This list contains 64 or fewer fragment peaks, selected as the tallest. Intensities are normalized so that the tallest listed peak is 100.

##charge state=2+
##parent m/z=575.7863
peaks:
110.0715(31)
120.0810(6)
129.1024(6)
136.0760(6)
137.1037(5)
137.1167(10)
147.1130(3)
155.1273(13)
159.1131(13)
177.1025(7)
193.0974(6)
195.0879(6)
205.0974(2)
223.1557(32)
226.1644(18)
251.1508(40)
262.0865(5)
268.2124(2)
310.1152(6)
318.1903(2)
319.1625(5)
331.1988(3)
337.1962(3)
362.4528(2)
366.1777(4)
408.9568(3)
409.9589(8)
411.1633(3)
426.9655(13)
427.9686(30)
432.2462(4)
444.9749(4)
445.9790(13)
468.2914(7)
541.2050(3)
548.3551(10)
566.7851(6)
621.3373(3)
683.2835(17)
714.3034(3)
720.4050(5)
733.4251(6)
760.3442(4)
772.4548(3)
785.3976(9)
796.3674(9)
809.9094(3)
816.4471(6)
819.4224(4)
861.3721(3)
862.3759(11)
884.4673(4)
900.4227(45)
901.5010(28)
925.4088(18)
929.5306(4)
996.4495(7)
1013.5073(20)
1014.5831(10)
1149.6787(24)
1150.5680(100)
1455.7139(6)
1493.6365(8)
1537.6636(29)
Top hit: HLDMADLEAK(+8)
Conf.: almost certain
Lower-ranked matches: none in contention
Mods: a heavy SILAC label on K10; Molecular formula: C42[13C]6H79N11[15N]2O17S; Theoretical neutral mass: 1149.5580 Da; Intensity explained: 53%; Source protein: 2-amino-3-ketobutyrate coenzyme A ligase, mitochondrial (GCAT, O75600); Protein positions: 178-187; Precursor neutral mass: 1149.558 Da
Ions assigned:
* 110.0715 = H immonium
* 137.1167 = y1-H2O
* 155.1273 = y1
* 223.1557 = a2
* 226.1644 = y2
* 251.1508 = b2
* 337.1962 = y3-H2O
* 366.1777 = b3
* 468.2914 = y4
* 566.7851 = precursor-H2O 2+
* 683.2835 = b6
* 785.3976 = y7
* 796.3674 = b7
* 900.4227 = y8
* 925.4088 = b8
* 996.4495 = b9
* 1013.5073 = y9
* 1150.5680 = precursor

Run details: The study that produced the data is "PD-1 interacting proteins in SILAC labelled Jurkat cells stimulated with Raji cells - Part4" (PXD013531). The sample was obtained from Homo sapiens. Recorded for this sample: strain: Jurkat T cells with heavy-labelled Raji B cells; material: PD-1-OST affinity-purified complexes from cell lysate; extract: Strep-Tactin affinity purification. Proteins were digested with trypsin. Spectra from Orbitrap Fusion Lumos. Charge deconvolution was applied to those fragments whose charge was readable.